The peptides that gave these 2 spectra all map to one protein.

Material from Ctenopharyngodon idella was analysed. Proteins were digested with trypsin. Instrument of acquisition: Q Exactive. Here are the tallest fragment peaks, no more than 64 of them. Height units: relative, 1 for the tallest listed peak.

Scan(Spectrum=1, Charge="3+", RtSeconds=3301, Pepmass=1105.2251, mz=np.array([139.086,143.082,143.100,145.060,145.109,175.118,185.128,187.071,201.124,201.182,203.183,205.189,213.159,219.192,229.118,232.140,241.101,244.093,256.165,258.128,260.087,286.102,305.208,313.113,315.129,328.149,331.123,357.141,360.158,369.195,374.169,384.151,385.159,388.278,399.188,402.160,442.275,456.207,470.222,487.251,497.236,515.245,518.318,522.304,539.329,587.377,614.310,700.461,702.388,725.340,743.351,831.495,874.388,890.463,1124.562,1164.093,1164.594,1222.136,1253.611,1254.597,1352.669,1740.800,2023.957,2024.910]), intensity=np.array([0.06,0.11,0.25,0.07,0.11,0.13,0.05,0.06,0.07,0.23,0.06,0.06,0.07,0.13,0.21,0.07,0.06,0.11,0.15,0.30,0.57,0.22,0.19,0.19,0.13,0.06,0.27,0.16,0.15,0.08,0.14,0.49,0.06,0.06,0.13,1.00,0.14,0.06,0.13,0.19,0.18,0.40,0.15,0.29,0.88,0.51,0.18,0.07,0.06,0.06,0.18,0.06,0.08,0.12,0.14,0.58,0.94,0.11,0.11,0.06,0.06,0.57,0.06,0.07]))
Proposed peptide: SGDAAIVEMIPGK[iTRAQ8plex]PMC[Carbamidomethyl]VESFSTYPPLGR (99%)
Fragment annotation: 402.16 -> b5, 1164.59 -> y18 2+ isotope, 539.33 -> y5, 1164.09 -> y18 2+, 260.09 -> b3, 1740.80 -> y15, 587.38 -> internal PGK[iTRAQ8plex], 384.15 -> b5-H2O, 515.25 -> b6, 522.30 -> y5-NH3, 331.12 -> b4, 229.12 -> internal VE, 313.11 -> b4-H2O, 487.25 -> a6, 497.24 -> b6-H2O, 743.35 -> b8, 614.31 -> b7, 256.17 -> internal AAI, 360.16 -> internal VEM, 442.28 -> y4, 1124.56 -> y10, 175.12 -> y1, 315.13 -> internal GDAA, 890.46 -> y8, 244.09 -> internal GDA, 143.08 -> internal AA, 1253.61 -> y11, 874.39 -> b9, 145.06 -> b2, 201.12 -> internal VE-CO, 232.14 -> y2, 700.46 -> internal IPGK[iTRAQ8plex], 213.16 -> internal IV, 1352.67 -> y12, 702.39 -> y6, 725.34 -> b8-H2O, 187.07 -> internal DA, 185.13 -> internal AI

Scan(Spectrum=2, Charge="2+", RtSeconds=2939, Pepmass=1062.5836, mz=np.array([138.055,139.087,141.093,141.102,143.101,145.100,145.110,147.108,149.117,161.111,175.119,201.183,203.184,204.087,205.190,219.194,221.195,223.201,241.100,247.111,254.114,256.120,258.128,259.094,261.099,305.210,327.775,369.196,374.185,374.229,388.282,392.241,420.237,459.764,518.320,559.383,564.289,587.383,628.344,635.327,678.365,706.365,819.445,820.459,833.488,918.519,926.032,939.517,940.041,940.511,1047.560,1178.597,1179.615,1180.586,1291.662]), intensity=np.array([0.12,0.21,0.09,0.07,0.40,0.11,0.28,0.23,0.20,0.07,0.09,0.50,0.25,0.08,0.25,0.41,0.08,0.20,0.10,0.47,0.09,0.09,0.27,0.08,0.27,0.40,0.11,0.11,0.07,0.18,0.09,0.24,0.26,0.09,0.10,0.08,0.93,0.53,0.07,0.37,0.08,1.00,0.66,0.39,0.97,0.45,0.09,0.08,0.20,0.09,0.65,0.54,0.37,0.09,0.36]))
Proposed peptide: [iTRAQ8plex]-SGDAAIVEMIPGK[iTRAQ8plex]PM (99%)
Fragment annotation: 706.37 -> b5, 833.49 -> y5, 564.29 -> b3, 819.45 -> b6, 1047.56 -> b8, 1178.60 -> b9, 587.38 -> internal PGK[iTRAQ8plex], 247.11 -> y2, 918.52 -> b7, 305.21 -> whole tag, 635.33 -> b4, 1291.66 -> b10, 392.24 -> b1, 939.52 -> b13 2+, 678.37 -> a5

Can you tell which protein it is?
Elongation factor 1-alpha (EF-1a, F8QMS8).

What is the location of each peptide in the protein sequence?
SGDAAIVEMIPGKPM (383-397), SGDAAIVEMIPGKPMCVESFSTYPPLGR (383-410).

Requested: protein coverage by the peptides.
7% (28 of 419 residues).